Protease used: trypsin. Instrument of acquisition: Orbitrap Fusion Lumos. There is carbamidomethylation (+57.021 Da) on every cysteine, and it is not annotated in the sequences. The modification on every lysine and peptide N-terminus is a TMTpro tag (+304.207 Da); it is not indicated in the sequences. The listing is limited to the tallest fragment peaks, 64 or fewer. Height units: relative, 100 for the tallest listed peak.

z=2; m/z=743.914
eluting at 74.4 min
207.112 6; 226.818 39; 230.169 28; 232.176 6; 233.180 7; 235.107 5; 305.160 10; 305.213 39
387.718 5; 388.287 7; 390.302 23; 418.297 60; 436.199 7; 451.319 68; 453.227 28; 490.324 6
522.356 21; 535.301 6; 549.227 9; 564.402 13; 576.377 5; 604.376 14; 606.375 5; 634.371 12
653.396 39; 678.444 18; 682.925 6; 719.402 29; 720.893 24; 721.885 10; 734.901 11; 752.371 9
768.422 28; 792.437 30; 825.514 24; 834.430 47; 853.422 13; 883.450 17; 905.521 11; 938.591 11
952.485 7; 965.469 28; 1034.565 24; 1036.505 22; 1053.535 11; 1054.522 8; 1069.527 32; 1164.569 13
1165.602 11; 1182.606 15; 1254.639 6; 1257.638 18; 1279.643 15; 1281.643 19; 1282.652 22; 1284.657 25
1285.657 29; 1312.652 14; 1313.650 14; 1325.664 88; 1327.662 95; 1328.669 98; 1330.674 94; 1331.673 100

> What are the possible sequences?
1. LWDDMAK - 0.99

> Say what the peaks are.
cleaved tag: 305.21
a1: 390.30
b1: 418.30
y1: 451.32
y2: 522.36
a2: 576.38
b2: 604.38
y3: 653.40
b3: 719.40
precursor-H2O²⁺: 734.90
y4: 768.42
b4: 834.43
y5: 883.45
b5: 965.47
b6: 1036.51
y6: 1069.53

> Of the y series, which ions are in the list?
y1, y2, y3, y4, y5 and y6.